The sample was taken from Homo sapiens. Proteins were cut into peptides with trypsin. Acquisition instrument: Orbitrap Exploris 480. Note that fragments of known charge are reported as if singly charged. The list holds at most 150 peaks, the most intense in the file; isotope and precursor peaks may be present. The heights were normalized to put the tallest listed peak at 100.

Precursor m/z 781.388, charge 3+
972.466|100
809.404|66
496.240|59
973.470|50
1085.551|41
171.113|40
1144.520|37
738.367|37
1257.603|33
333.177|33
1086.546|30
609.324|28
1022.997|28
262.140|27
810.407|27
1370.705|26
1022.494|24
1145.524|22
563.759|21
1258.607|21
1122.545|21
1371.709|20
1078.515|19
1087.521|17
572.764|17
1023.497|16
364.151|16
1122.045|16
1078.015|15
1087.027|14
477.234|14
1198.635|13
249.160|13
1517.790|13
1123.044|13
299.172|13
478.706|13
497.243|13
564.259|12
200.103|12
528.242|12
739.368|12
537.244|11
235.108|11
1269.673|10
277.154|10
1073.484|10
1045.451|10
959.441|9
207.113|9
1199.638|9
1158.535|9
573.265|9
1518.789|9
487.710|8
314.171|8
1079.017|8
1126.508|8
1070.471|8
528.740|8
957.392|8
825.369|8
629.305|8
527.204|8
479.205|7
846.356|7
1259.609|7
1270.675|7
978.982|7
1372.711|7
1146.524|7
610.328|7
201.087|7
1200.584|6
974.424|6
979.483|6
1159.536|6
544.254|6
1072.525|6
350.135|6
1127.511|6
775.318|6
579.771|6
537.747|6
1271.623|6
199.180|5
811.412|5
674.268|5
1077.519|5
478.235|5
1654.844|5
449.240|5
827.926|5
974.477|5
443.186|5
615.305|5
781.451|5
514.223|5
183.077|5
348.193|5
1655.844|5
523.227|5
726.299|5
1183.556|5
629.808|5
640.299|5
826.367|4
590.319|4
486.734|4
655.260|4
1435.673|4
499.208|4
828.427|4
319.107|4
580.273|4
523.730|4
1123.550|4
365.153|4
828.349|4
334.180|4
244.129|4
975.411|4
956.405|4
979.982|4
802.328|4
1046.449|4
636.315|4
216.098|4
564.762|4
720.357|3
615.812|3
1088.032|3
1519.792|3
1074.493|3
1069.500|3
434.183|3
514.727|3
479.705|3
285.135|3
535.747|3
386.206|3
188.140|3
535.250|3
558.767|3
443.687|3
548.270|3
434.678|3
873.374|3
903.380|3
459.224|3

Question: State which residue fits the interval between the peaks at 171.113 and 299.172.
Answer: Taking the difference yields 128.059, in agreement with glutamine (Q), residue mass 128.059.

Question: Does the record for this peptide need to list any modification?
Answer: Yes - carbamidomethylation on C5.

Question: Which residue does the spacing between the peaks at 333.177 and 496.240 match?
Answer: The step is 163.063; tyrosine (Y) has residue mass 163.063 and matches it.

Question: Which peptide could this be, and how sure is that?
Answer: VAQSC[Carbamidomethyl]AAHFTALLYAEIYADK (firm, 99%)

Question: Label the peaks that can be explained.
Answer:
y8	972.466
y7	809.404
y4	496.240
y8 M+1	973.470
y9	1085.551
b2	171.113
b11	1144.520
y6	738.367
b12	1257.603
y3	333.177
y9 M+1	1086.546
y5	609.324
y18 2+ M+1	1022.997
y2	262.140
y7 M+1	810.407
y18 2+	1022.494
b11 M+1	1145.524
b11-H2O 2+	563.759
b12 M+1	1258.607
y20 2+ M+1	1122.545
y19-NH3 2+ M+1	1078.515
b11 2+	572.764
y18 2+ M+2	1023.497
internal YAE	364.151
y20 2+	1122.045
y19-NH3 2+	1078.015
internal LYAE	477.234
y10	1198.635
internal LY-CO	249.160
y13	1517.790
y20 2+ M+2	1123.044
b3	299.172
y4 M+1	497.243
b11-H2O 2+ M+1	564.259
internal AQ	200.103
b10-H2O 2+	528.242
y6 M+1	739.368
b10 2+	537.244
internal YA	235.108
y11	1269.673
internal LY	277.154
b10	1073.484
internal YA-CO	207.113
y10 M+1	1199.638
b11 2+ M+1	573.265
y13 M+1	1518.789
internal AEI	314.171
y19-NH3 2+ M+2	1079.017
b11-H2O	1126.508
b10-H2O 2+ M+1	528.740
b8	825.369
b12 2+	629.305
b12 M+2	1259.609
y11 M+1	1270.675
y17 2+	978.982
b11 M+2	1146.524
y5 M+1	610.328
internal AE	201.087
y17 2+ M+1	979.483
internal YAD	350.135
b11-H2O M+1	1127.511
b10 2+ M+1	537.747
y7 M+2	811.412
y19-H2O 2+	1077.519
internal LYAE M+1	478.235
y14	1654.844
y14 2+	827.926
y8 M+2	974.477
internal AE-H2O	183.077
internal LYA	348.193
y14 M+1	1655.844
b12 2+ M+1	629.808
b8 M+1	826.367
y8 2+	486.734
y14 2+ M+1	828.427
internal SC[Carbamidomethyl]A	319.107
y20 2+ M+3	1123.550
internal YAE M+1	365.153
y3 M+1	334.180
y2-H2O	244.129
y17 2+ M+2	979.982
internal QS	216.098
b11-H2O 2+ M+2	564.762
y6-H2O	720.357
y13 M+2	1519.792
b10 M+1	1074.493
internal HF	285.135
b4	386.206